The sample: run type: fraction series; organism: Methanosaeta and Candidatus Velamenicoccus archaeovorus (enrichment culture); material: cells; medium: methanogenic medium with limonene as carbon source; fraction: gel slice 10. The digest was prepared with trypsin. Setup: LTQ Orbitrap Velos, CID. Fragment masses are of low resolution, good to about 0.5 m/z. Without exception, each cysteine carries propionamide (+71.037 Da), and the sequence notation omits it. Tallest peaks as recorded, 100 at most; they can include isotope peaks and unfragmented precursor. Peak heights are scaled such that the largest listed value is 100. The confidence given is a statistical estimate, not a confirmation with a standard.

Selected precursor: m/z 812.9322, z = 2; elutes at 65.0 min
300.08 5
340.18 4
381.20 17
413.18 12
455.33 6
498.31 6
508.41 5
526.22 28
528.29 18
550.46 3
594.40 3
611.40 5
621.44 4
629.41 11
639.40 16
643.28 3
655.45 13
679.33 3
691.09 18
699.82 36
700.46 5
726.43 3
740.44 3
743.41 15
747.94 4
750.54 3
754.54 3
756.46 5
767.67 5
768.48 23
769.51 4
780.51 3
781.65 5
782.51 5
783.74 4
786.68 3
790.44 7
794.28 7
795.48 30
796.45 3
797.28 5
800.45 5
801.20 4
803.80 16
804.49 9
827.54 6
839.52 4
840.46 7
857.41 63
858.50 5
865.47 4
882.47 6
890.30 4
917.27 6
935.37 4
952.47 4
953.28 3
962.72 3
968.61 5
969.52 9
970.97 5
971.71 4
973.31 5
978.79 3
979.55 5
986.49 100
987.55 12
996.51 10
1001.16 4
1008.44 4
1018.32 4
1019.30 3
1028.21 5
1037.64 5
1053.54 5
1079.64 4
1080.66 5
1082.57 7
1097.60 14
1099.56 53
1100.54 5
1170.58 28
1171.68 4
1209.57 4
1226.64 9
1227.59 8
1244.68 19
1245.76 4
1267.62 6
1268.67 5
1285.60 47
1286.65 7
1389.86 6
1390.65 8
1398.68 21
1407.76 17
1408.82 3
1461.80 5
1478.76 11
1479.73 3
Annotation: 381.20 is y3; 528.29 is y4; 629.41 is y5; 743.41 is y6; 857.41 is y7; 986.49 is y8; 1099.56 is y9; 1170.58 is y10; 1285.60 is y11; 643.28 is y11++; 1398.68 is y12; 699.82 is y12++; 340.18 is b3; 455.33 is b4; 526.22 is b5; 639.40 is b6; 768.48 is b7; 882.47 is b8; 996.51 is b9; 1097.60 is b10; 1244.68 is b11; 1407.76 is b12; 1478.76 is b13; 726.43 is y6-NH3; 840.46 is y7-NH3; 969.52 is y8-NH3; 1082.57 is y9-NH3; 1267.62 is y11-H2O; 691.09 is y12-H2O++; 508.41 is b5-H2O; 621.44 is b6-H2O; 750.54 is b7-H2O; 865.47 is b8-NH3; 979.55 is b9-NH3; 1079.64 is b10-H2O; 1080.66 is b10-NH3; 1226.64 is b11-H2O; 1390.65 is b12-NH3; 1461.80 is b13-NH3; 498.31 is a5; 740.44 is a7; 803.80 is parent-H2O++; 769.51 is b7 iso1; 858.50 is y7 iso1; 987.55 is y8 iso1; 1100.54 is y9 iso1; 1171.68 is y10 iso1; 1245.76 is b11 iso1; 1286.65 is y11 iso1; 1408.82 is b12 iso1; 1479.73 is b13 iso1
Top candidate: ILIDALENNTFYAK
How sure: confident, 99%
Modified residues: none | Chemical formula: C75H117N17O23 | Calculated mass: 1623.8508 Da | Explained intensity: 74%